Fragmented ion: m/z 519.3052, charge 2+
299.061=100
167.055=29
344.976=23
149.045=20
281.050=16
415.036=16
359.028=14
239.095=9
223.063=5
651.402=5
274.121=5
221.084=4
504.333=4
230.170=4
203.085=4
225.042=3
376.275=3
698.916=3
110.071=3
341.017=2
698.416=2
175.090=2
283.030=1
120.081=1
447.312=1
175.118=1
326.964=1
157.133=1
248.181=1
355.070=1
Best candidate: AMAIFGAK[+229.1629]
Reliability: good
PTMs: a TMT 6/10/11-plex tag on K8; Calculated monoisotopic mass: 1036.5942 Da; Share of listed intensity explained: 10%; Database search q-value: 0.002; Measured neutral mass: 1036.596 Da; Order taken from the database: A1-M2
Identified fragments: imm(F) = 120.08 | a2 = 175.09 | b2 = 203.09 | whole tag = 230.17 | b3 = 274.12 | y1 = 376.28 | y2 = 447.31 | y3 = 504.33 | y4 = 651.40

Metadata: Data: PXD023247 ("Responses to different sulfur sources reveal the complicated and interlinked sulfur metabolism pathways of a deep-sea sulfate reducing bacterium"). The sample analysed here came from Oceanidesulfovibrio marinus. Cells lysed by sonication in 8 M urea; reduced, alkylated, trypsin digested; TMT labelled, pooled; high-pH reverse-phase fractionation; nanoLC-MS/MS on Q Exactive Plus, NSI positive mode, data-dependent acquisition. Sample details: run type: fraction series; strain: CS1; material: cells. Proteolysis: trypsin. The peptide ions were fragmented by HCD; the mass spectrometer was Q Exactive Plus.